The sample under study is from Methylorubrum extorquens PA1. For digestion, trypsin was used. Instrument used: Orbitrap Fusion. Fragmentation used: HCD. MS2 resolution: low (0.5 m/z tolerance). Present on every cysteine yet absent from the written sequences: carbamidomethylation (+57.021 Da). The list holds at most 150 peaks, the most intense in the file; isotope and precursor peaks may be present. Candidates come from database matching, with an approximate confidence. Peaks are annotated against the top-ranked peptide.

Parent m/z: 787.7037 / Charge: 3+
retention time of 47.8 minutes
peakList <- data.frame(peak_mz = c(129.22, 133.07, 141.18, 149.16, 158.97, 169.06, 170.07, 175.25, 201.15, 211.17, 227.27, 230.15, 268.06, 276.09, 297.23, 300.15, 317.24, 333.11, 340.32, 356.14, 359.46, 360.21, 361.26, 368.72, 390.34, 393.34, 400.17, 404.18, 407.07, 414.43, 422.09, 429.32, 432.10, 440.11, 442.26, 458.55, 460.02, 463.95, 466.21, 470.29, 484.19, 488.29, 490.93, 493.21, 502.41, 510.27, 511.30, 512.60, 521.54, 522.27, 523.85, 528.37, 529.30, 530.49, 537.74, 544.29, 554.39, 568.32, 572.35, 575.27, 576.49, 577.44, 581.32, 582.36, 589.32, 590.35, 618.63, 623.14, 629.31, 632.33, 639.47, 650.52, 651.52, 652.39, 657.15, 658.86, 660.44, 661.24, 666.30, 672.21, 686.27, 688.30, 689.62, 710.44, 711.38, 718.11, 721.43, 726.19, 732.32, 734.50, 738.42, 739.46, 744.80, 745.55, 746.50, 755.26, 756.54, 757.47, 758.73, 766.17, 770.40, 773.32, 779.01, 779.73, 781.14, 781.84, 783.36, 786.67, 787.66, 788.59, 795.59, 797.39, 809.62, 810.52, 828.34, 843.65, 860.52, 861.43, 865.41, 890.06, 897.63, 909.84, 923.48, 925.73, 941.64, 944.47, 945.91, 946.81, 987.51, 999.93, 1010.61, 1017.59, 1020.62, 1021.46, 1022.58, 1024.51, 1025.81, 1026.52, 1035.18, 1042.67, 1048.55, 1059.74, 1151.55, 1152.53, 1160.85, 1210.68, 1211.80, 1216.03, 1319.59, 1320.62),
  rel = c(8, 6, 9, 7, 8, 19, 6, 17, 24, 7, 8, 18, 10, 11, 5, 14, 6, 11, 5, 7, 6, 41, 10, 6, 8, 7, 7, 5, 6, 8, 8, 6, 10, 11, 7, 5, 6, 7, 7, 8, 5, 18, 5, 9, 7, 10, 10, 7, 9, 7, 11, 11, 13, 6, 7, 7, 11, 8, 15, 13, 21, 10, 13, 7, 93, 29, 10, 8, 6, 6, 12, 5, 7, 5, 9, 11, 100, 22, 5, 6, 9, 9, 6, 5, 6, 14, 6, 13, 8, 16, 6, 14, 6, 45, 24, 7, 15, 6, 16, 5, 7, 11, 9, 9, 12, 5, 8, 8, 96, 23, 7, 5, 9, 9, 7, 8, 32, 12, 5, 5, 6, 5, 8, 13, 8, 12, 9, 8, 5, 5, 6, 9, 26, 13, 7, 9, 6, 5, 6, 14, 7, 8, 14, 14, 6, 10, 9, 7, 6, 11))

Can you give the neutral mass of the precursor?
From (m/z − 1.00728) × 3 we get 2360.089 Da.

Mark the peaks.
- y1 +R, 175.25
- y3 +GQ, 360.21
- y4 +Q, 488.29
- y5 +T, 589.32
- y7 +GV, 745.55
- y8 +D, 860.52
- y9 +C, 1020.62
- y10 +M, 1151.55
- y10(2+), 576.49
- y12(2+) +PA, 660.44
- b6, 529.30
- b8 +QV, 756.54
- b11 +AGG, 941.64
- b12 +T, 1042.67
- b14 +PA, 1210.68
- y5-NH3, 572.35
- b2-H2O, 211.17
- a2, 201.15
- y14(2+) or b8-NH3, 739.46
- y3 M+1, 361.26
- b6 M+1, 530.49
- y5 M+1, 590.35
- y7 M+1, 746.50
- b8 M+1, 757.47
- y8 M+1, 861.43
- y9 M+1, 1021.46
- b14 M+1, 1211.80

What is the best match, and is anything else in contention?
EVGATAQVAGGTPAMCDGVTQGQR
Probability correct: 0.99

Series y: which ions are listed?
y1, y3, y4, y5, y7, y8, y9, y10 and y12.

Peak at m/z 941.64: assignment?
Identity of m/z 941.64: b11 - the first 11 residues (EVGATAQVAGG), charge 1+.